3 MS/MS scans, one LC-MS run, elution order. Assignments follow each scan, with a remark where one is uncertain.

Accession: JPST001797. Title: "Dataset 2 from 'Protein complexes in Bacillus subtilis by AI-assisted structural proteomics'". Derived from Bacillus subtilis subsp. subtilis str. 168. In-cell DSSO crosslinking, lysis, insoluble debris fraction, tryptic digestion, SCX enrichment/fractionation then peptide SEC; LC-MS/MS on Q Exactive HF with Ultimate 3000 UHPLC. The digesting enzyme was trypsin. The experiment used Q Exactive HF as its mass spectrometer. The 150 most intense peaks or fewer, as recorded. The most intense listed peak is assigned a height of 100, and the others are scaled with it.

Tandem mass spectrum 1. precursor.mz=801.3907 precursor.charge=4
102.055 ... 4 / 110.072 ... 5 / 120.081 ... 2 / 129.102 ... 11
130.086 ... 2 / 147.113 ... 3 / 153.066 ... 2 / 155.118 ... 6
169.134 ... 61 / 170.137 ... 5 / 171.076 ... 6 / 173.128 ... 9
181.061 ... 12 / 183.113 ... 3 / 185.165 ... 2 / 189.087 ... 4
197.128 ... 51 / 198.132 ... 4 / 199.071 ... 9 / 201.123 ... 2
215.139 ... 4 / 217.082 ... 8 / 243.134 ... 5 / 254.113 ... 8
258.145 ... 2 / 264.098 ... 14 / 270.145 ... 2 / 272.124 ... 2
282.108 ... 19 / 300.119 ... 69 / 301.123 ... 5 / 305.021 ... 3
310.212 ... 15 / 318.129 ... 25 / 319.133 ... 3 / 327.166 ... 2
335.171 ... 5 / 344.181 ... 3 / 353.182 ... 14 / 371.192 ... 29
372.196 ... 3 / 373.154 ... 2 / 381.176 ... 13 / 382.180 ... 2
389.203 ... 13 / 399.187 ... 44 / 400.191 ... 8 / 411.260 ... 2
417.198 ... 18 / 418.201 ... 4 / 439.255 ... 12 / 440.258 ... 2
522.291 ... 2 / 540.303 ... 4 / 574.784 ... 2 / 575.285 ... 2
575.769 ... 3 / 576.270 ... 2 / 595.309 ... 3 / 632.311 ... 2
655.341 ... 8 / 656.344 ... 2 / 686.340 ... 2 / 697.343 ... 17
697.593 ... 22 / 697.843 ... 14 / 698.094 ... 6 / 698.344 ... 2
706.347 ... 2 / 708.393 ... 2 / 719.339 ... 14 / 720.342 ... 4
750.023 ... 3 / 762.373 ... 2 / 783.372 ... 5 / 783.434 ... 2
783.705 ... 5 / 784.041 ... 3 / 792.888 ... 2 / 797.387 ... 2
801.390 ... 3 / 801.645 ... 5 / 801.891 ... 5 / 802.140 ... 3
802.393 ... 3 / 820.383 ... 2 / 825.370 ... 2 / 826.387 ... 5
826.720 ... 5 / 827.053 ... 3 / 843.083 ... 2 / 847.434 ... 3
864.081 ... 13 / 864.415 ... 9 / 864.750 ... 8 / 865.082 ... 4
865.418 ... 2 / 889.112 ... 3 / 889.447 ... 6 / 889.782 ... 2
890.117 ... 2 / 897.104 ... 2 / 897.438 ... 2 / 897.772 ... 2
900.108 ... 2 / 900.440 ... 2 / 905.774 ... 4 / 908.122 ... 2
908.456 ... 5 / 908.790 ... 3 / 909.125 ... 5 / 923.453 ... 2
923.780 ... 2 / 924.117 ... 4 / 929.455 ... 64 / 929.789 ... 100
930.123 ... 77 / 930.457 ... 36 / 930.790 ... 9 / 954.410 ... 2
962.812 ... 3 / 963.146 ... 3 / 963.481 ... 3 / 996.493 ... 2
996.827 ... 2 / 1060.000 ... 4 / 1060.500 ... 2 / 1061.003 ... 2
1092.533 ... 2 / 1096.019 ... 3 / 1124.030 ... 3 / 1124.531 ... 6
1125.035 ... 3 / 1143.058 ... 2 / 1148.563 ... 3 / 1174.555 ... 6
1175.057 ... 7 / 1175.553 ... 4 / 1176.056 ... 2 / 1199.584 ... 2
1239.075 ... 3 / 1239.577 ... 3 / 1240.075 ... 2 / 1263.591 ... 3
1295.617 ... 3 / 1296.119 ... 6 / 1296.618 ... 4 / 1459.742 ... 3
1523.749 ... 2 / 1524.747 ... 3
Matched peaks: 929.789 (y25 3+ isotope) | 930.123 (y25 3+ 2nd isotope) | 300.119 (b3-H2O) | 929.455 (y25 3+) | 169.134 (int(VP-CO)) | 197.128 (int(VP)) | 399.187 (b4-H2O) | 930.457 (y25 3+ 3rd isotope) | 318.129 (b3) | 417.198 (b4) | 310.212 (int(PVL)) | 719.339 (y6) | 389.203 (a4) | 864.081 (y23 3+) | 439.255 (int(PVLE)) | 129.102 (y1-H2O) | 199.071 (b2-H2O) | 864.415 (y23 3+ isotope) | 173.128 (int(TV-CO)) | 864.750 (y23 3+ 2nd isotope) | 400.191 (b4-H2O isotope) | 217.082 (b2) | 655.341 (y6-CH4SO) | 1175.057 (y21 2+ isotope) | 1174.555 (y21 2+) | 1124.531 (y20 2+ isotope) | 1296.119 (y23 2+ isotope) | 801.645 (precursor 4+ isotope) | 801.891 (precursor 4+ 2nd isotope) | 170.137 (int(VP-CO) isotope) | 826.720 (y22 3+ isotope) | 110.072 (H immonium) | 243.134 (int(LE)) | 783.705 (y21 3+ isotope) | 783.372 (y21 3+) | 826.387 (y22 3+) | 301.123 (b3-H2O isotope) | 189.087 (a2) | 720.342 (y6 isotope) | 1296.618 (y23 2+ 2nd isotope) | 215.139 (int(LE-CO)) | 102.055 (a1) | 198.132 (int(VP) isotope) | 865.082 (y23 3+ 3rd isotope) | 1060.000 (y18 2+) | 1175.553 (y21 2+ 2nd isotope) | 540.303 (int(PVLET)) | 418.201 (b4 isotope) | 319.133 (b3 isotope) | 1263.591 (y11) | 1239.075 (y22 2+) | 595.309 (b6-H2O) | 147.113 (y1) | 183.113 (int(TV-H2O)) | 1124.030 (y20 2+) | 784.041 (y21 3+ 2nd isotope) | 801.390 (precursor 4+) | 802.140 (precursor 4+ 3rd isotope) | 1239.577 (y22 2+ isotope) | 344.181 (int(LET)) | 827.053 (y22 3+ 2nd isotope) | 1148.563 (y10) | 1524.747 (y13 isotope) | 1459.742 (y13-CH4SO) | 1125.035 (y20 2+ 2nd isotope) | 847.434 (y7) | 1295.617 (y23 2+) | 897.438 (y24 3+ isotope) | 762.373 (y13 2+) | 258.145 (y2-H2O) | 1199.584 (y11-CH4SO) | 1523.749 (y13) | 201.123 (int(TV)) | 1240.075 (y22 2+ 2nd isotope) | 440.258 (int(PVLE) isotope) | 897.772 (y24 3+ 2nd isotope) | 130.086 (y1-NH3) | 574.784 (y10 2+) | 1060.500 (y18 2+ isotope) | 897.104 (y24 3+) | 1176.056 (y21 2+ 3rd isotope) | 656.344 (y6-CH4SO isotope) | 120.081 (F immonium) | 575.285 (y10 2+ isotope) | 783.434 (y7-CH4SO) | 1061.003 (y18 2+ 2nd isotope) | 373.154 (int(PQM[+15.9949])) | 708.393 (b7-H2O)
Peptide candidates:
1. ESTVPVLETGAGNC[+71.0371]HIFIDETAKPQM[+15.9949]AEK, probability 90%
Observed mass: 3201.534 Da

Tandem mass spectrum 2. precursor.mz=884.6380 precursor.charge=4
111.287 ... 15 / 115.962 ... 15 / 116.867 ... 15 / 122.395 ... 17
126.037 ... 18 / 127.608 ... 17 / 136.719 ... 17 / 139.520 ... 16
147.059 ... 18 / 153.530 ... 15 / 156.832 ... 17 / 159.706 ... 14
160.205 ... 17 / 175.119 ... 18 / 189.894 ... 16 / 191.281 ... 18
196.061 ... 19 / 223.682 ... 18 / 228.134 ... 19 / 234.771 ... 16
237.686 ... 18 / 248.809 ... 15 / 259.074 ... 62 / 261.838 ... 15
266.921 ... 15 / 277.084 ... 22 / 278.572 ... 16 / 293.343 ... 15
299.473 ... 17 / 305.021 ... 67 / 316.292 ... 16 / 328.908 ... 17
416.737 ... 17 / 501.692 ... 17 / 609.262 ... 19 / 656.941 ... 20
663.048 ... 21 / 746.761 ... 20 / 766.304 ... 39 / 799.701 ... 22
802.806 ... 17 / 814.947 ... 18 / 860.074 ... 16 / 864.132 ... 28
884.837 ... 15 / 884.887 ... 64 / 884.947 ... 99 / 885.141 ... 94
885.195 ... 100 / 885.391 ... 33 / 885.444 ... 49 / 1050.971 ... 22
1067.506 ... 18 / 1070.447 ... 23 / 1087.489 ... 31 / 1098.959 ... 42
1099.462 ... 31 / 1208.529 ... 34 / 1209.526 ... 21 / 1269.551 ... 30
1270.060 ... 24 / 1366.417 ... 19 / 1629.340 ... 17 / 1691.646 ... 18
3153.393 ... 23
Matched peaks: 259.074 (b2-H2O) | 1098.959 (y20 2+) | 766.304 (y6) | 1208.529 (b11-H2O) | 1099.462 (y20 2+ isotope) | 1269.551 (y23 2+) | 1270.060 (y23 2+ isotope) | 1070.447 (y19 2+) | 277.084 (b2) | 1209.526 (b11-H2O isotope) | 228.134 (int(IGG)) | 175.119 (y1)
Peptide candidates:
1. EM[+15.9949]IDDGAHIIDIGGESTRPGAEC[+71.0371]VSEDEEMSR, probability 60%
2. something else, probability 40%
Observed mass: 3534.523 Da

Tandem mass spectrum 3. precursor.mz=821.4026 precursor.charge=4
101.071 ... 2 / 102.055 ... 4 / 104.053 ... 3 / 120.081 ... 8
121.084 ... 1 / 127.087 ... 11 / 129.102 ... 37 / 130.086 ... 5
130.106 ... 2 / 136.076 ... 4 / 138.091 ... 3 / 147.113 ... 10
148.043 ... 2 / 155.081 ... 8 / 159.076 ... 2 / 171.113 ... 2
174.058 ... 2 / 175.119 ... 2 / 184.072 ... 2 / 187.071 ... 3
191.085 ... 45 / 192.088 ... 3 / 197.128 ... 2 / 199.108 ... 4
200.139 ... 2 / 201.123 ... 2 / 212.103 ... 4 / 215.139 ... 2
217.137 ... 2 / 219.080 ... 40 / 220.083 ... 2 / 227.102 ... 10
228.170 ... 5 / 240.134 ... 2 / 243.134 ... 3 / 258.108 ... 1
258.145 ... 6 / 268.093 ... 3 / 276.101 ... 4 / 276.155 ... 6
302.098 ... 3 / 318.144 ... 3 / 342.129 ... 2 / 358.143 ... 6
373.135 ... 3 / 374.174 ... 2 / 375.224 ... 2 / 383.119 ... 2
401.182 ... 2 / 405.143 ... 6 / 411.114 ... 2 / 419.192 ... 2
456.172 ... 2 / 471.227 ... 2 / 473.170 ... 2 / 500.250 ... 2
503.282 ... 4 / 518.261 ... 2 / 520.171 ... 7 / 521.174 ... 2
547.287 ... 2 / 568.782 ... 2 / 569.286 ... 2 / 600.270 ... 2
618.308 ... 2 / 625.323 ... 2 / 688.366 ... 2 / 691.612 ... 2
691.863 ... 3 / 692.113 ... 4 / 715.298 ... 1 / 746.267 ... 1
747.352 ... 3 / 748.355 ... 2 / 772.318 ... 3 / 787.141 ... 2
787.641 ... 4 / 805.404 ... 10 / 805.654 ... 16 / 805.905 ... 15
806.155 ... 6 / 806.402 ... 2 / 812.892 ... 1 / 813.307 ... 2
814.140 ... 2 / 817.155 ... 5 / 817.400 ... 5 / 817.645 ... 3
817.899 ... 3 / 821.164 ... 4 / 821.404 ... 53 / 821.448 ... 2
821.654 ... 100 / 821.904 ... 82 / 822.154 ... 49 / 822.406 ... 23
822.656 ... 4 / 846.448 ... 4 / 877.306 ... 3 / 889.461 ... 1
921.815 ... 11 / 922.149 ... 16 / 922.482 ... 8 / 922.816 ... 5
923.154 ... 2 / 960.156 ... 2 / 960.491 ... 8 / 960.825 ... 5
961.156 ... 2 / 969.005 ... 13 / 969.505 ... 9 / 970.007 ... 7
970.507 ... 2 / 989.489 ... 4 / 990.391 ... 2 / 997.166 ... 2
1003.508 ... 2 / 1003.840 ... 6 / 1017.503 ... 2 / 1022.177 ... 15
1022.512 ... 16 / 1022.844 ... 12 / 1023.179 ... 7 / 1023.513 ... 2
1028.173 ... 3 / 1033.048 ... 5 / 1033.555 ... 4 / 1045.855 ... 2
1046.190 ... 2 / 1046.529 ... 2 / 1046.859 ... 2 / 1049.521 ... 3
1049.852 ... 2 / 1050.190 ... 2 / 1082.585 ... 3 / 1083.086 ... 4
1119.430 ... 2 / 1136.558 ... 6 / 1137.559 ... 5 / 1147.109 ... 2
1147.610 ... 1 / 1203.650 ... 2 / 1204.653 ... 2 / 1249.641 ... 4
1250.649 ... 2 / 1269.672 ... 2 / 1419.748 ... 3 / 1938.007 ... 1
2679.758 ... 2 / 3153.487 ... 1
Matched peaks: 821.654 (precursor 4+ isotope) | 821.904 (precursor 4+ 2nd isotope) | 821.404 (precursor 4+) | 822.154 (precursor 4+ 3rd isotope) | 191.085 (a2) | 219.080 (b2) | 129.102 (y1-H2O) | 1022.512 (y27 3+ isotope) | 805.654 (precursor-CH4SO 4+ isotope) | 922.149 (y24 3+ isotope) | 1022.177 (y27 3+) | 805.905 (precursor-CH4SO 4+ 2nd isotope) | 969.005 (y17 2+) | 1022.844 (y27 3+ 2nd isotope) | 921.815 (y24 3+) | 805.404 (precursor-CH4SO 4+) | 147.113 (y1) | 227.102 (int(PE)) | 969.505 (y17 2+ isotope) | 960.491 (y17-NH3 2+) | 922.482 (y24 3+ 2nd isotope) | 155.081 (b2-CH4SO) | 120.081 (F immonium) | 520.171 (b5) | 970.007 (y17 2+ 2nd isotope) | 1023.179 (y27 3+ 3rd isotope) | 258.145 (y2-H2O) | 1136.558 (y9) | 276.155 (y2) | 806.155 (precursor-CH4SO 4+ 3rd isotope) | 405.143 (b4) | 358.143 (int(PEM)) | 1137.559 (y9 isotope) | 228.170 (int(VK)) | 1033.048 (y18 2+) | 922.816 (y24 3+ 3rd isotope) | 130.086 (y1-NH3) | 503.282 (y4) | 1249.641 (y10) | 1083.086 (y19 2+ isotope) | 276.101 (b3) | 136.076 (Y immonium) | 199.108 (int(PE-CO)) | 989.489 (y8) | 102.055 (E immonium) | 846.448 (y22 3+) | 212.103 (b3-CH4SO) | 1033.555 (y18 2+ isotope) | 104.053 (M immonium) | 192.088 (a2 isotope) | 187.071 (int(GE)) | 1082.585 (y19 2+) | 302.098 (int(GED)) | 747.352 (y6) | 318.144 (int(PGY)) | 877.306 (b8) | 1419.748 (y12) | 243.134 (int(IE)) | 373.135 (int(EDQ)) | 960.156 (y25 3+) | 159.076 (int(GE-CO)) | 1046.859 (y28 3+ 3rd isotope) | 1045.855 (y28 3+) | 342.129 (int(EDP)) | 473.170 (int(DPEM)) | 215.139 (int(IE-CO)) | 419.192 (int(PGYT)) | 220.083 (b2 isotope) | 521.174 (b5 isotope) | 1046.529 (y28 3+ 2nd isotope) | 375.224 (y3) | 130.106 (y1-H2O isotope) | 600.270 (int(PEMIE)) | 518.261 (int(PGYTV)) | 201.123 (int(TV)) | 1147.109 (y20 2+) | 568.782 (y9 2+) | 618.308 (y5) | 471.227 (int(PEMI)) | 374.174 (int(EMI)) | 569.286 (y9 2+ isotope) | 456.172 (b5-CH4SO) | 1046.190 (y28 3+ isotope) | 1203.650 (y21 2+) | 1250.649 (y10 isotope) | 101.071 (Q immonium) | 171.113 (int(GL)) | 625.323 (y10 2+) | 813.307 (b8-CH4SO) | 990.391 (b9) | 748.355 (y6 isotope) | 970.507 (y17 2+ 3rd isotope) | 1119.430 (b10) | 746.267 (b7) | 121.084 (F immonium isotope) | 1147.610 (y20 2+ isotope) | 258.108 (int(AGE)) | 889.461 (y23 3+)
Peptide candidates:
1. M(ox)AGEDPEMIEVKPGYTVGLLFNKEDQVEK, probability 99%
Monoisotopic mass: 3281.5836 Da; Error: -0.7 ppm; Observed mass: 3281.581 Da